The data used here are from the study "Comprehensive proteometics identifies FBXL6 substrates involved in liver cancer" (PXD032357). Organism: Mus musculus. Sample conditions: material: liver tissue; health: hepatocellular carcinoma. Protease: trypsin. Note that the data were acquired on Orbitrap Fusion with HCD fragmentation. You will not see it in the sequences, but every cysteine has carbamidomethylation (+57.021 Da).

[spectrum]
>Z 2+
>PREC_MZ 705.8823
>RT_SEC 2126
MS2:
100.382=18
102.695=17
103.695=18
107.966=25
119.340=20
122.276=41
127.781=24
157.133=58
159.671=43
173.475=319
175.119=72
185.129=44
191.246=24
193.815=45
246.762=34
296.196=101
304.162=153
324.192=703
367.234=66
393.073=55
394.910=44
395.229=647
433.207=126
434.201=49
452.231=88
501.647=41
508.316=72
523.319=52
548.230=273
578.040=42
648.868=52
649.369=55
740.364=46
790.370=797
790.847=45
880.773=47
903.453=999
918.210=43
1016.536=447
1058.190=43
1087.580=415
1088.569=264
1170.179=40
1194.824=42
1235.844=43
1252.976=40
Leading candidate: [Gln->pyro-Glu]-QLVALLK[GG]DEER
Certainty: 0.99
Modifications: cyclisation to pyroglutamate on the N-terminus and a diglycine remnant of ubiquitin on K7; Error: -1.0 ppm; Bonds covered: 8 of 10; Residues whose order the peaks leave open: Q1-V3
Annotation:
y6	903.453
y5	790.370
b3	324.192
b4	395.229
y7	1016.536
y8	1087.580
y4	548.230
y2	304.162
y3	433.207
a3	296.196
y6++	452.231
y1	175.119
b5	508.316
a4	367.234
int(AL-CO)	157.133
int(AL)	185.129